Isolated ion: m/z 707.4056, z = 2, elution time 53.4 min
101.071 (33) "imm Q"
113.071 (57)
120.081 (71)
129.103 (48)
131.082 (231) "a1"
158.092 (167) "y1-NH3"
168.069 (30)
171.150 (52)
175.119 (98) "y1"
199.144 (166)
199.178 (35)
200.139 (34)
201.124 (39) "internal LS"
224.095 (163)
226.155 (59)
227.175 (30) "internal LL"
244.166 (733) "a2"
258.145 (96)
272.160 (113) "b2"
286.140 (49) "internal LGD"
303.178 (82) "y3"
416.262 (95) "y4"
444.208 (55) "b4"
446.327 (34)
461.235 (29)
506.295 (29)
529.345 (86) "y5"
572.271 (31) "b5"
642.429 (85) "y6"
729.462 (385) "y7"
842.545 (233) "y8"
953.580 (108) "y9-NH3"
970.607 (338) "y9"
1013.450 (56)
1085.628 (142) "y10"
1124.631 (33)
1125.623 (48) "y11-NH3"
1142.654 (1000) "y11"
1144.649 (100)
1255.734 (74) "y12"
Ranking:
* (+57.02)-TLGDQLSLLLGAR (likely, 75%)
Neutral mass: 1412.797 Da

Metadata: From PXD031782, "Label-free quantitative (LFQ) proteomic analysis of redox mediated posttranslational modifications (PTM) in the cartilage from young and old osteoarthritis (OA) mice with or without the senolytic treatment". The specimen is from Mus musculus. Conditions of this sample: strain: C57BL/6; material: knee joint cartilage; health: osteoarthritis (anterior cruciate ligament transection). Digest: trypsin. Tandem mass spectra were obtained on Q Exactive HF.